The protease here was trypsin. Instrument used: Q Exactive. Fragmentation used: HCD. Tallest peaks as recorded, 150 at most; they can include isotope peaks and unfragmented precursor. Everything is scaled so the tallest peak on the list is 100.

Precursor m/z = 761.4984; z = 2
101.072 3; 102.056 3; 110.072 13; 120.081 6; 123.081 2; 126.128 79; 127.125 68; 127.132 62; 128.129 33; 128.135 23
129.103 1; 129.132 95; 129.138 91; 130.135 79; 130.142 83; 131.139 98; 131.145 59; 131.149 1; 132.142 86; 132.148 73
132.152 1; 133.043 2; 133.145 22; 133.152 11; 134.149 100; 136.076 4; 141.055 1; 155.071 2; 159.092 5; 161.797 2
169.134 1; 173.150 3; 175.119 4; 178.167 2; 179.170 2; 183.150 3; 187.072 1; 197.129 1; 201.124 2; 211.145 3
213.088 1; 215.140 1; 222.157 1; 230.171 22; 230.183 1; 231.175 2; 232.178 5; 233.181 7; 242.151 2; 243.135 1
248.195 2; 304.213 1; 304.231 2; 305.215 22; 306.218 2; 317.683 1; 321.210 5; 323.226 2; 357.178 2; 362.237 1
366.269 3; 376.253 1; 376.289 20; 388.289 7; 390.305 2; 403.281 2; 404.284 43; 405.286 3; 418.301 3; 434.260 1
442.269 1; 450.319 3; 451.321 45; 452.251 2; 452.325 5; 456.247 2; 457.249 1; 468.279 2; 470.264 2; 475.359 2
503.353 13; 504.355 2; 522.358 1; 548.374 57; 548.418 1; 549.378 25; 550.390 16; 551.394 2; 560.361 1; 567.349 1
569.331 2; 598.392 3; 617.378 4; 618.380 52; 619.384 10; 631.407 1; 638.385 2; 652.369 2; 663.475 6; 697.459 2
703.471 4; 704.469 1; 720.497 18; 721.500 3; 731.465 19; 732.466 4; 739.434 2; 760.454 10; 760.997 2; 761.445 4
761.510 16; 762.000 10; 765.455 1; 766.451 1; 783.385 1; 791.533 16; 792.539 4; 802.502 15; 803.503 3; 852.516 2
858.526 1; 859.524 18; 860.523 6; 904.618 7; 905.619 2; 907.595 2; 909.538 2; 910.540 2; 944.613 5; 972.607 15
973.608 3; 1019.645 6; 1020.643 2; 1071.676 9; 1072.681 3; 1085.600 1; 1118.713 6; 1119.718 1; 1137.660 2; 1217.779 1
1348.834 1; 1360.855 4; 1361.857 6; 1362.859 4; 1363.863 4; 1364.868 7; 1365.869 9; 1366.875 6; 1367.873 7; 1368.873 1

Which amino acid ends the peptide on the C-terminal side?
Residue: lysine (K).

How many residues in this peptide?
Residues: 9.

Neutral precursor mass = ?
Take the m/z, subtract 1.00728, multiply what remains by 2, and you get 1520.982 Da.

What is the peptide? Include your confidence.
[+304.2071]-VVDIAGLVK[+304.2071]
Reliability: 99%

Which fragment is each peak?
126.128: tag reporter, 127.125: tag reporter, 127.132: tag reporter, 128.129: tag reporter, 128.135: tag reporter, 129.132: tag reporter, 129.138: tag reporter, 130.135: tag reporter, 130.142: tag reporter, 131.139: tag reporter, 131.145: tag reporter, 131.149: tag reporter, 132.142: tag reporter, 132.148: tag reporter, 132.152: tag reporter, 133.145: tag reporter, 133.152: tag reporter, 134.149: tag reporter, 242.151: internal-IAG, 305.215: intact tag, 306.218: intact tag isotope, 357.178: internal-DIAG, 376.289: a1+, 404.284: b1+, 405.286: b1+ isotope, 451.321: y1+, 452.325: y1+ isotope, 475.359: a2+, 503.353: b2+, 504.355: b2+ isotope, 550.390: y2+, 551.394: y2+ isotope, 618.380: b3+, 619.384: b3+ isotope, 663.475: y3+, 703.471: y4-NH3+, 704.469: y4-NH3+ isotope, 720.497: y4+, 721.500: y4+ isotope, 731.465: b4+, 732.466: b4+ isotope, 791.533: y5+, 792.539: y5+ isotope, 802.502: b5+, 803.503: b5+ isotope, 859.524: b6+, 860.523: b6+ isotope, 904.618: y6+, 905.619: y6+ isotope, 944.613: a7+, 972.607: b7+, 973.608: b7+ isotope, 1019.645: y7+, 1020.643: y7+ isotope, 1071.676: b8+, 1072.681: b8+ isotope, 1118.713: y8+, 1119.718: y8+ isotope

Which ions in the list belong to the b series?
b1, b2, b3, b4, b5, b6, b7 and b8.

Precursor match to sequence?
+2.3 ppm, based on a calculated m/z of 761.4966.